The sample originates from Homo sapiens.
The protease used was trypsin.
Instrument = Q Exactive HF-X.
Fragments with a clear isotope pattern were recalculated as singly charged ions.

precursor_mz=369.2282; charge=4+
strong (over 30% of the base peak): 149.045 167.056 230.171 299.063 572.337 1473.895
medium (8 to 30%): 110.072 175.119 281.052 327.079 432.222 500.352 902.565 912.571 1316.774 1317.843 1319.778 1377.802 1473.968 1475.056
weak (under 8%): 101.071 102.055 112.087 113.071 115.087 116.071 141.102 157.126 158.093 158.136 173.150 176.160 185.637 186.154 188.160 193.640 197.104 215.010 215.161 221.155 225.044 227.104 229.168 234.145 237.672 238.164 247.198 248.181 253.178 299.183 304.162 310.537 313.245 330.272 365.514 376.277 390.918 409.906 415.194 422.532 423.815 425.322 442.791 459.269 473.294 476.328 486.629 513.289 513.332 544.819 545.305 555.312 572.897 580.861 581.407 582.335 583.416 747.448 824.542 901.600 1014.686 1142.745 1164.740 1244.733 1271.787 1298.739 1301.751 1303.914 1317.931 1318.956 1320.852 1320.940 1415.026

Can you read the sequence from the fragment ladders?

From precursor m/z 369.2282 and charge 4+, the neutral mass comes to 1472.884 Da.

Series: y; read from: C-terminus; start: water plus a proton (19.018):
y1 175.119: +156.101 = R
y2 304.162: +129.043 = E
y3 432.222: +128.060 = Q
y4 545.305: +113.083 = L/I
y5 902.565: +357.260 = K(+229.16)
Difference between MH+ and the last y ion: 571.33 = possibly R + W, after taking off the terminal +229.16 (order not shown)

These steps get as far as <gap 571.33>K(+229.16)LQER, leaving the gaps open. L stands for leucine or isoleucine, which have the same mass.

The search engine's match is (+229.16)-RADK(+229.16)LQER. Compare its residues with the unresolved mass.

(+229.16)-RAD accounts for the 571.33 gap (calc. 571.328).
Total: 1472.883 Da calculated, 1472.884 Da from the precursor.

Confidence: 0.99
Annotated peaks:
1473.895: prec
230.171: whole tag
572.337: b3
175.119: y1
902.565: y5
432.222: y3
912.571: b4-NH3
545.305: y4
112.087: R-NH3 immonium
555.312: b3-NH3
158.093: y1-NH3
415.194: y3-NH3
193.640: b1 2+
304.162: y2
390.918: b6 3+
310.537: b4 3+
544.819: y7 2+
513.332: b5-NH3 2+
101.071: Q immonium
102.055: E immonium